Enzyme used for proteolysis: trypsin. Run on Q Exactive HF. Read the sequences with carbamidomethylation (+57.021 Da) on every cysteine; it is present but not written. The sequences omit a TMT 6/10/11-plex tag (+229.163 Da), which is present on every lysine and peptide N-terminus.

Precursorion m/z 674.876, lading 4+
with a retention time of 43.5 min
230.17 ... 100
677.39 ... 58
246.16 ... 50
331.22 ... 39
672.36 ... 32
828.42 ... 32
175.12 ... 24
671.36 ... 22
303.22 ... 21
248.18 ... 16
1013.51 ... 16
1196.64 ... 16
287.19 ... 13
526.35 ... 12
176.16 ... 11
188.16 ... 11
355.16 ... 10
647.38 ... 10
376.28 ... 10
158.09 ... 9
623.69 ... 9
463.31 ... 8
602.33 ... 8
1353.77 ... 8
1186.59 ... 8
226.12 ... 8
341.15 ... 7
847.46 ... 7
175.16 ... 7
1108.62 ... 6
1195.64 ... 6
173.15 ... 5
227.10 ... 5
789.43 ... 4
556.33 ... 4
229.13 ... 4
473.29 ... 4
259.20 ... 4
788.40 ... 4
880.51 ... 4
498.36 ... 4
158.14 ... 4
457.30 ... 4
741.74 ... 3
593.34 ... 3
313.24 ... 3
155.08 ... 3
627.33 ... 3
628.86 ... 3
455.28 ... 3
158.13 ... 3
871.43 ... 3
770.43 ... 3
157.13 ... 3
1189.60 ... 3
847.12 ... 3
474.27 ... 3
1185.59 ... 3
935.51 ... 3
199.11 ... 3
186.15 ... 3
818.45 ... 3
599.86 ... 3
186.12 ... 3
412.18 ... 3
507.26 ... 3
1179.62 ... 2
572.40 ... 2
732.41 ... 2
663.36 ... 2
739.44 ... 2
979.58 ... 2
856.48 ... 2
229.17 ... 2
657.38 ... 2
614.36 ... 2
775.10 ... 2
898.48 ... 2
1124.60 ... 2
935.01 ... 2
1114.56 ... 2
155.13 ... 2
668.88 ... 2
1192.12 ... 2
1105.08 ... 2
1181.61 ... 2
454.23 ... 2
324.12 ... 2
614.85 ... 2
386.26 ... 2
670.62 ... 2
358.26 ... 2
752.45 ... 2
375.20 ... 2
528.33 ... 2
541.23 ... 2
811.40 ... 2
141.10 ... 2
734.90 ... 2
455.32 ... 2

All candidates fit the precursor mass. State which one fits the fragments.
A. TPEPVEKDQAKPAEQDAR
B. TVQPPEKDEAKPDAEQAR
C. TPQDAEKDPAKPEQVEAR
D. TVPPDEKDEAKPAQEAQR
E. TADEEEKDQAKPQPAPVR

Choice C, TPQDAEKDPAKPEQVEAR. Matching the b and y ions to the spectrum gives 4 for A, 9 for B, 20 for C, 5 for D and 5 for E.

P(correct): 99%
Peaks accounted for: 158.09 -> y1-NH3, 175.12 -> y1, 199.11 -> int. PE-CO, 226.12 -> int. PQ, 227.10 -> int. PE, 229.13 -> y2-NH3, 230.17 -> tag ion, 246.16 -> y2, 303.22 -> a1, 331.22 -> b1, 341.15 -> int. PQD, 355.16 -> int. PEQ, 375.20 -> y3, 412.18 -> int. PQDA, 454.23 -> int. PEQV, 455.32 -> int. KP, 473.29 -> int. KD, 474.27 -> y4, 526.35 -> int. PAK, 528.33 -> a3, 541.23 -> int. PQDAE, 556.33 -> b3, 593.34 -> y8²⁺, 602.33 -> y5, 614.85 -> b7²⁺, 623.69 -> b11³⁺, 628.86 -> y9²⁺, 663.36 -> b8-H2O²⁺, 668.88 -> y10-NH3²⁺, 670.62 -> prec-NH3⁴⁺, 671.36 -> b4, 672.36 -> b8²⁺, 677.39 -> y10²⁺, 734.90 -> y11²⁺, 741.74 -> b14³⁺, 752.45 -> int. PAKPE, 789.43 -> y17³⁺, 811.40 -> y7-NH3, 828.42 -> y7, 871.43 -> b6, 880.51 -> int. PAKPEQ, 898.48 -> int. PQDAEK, 1353.77 -> y10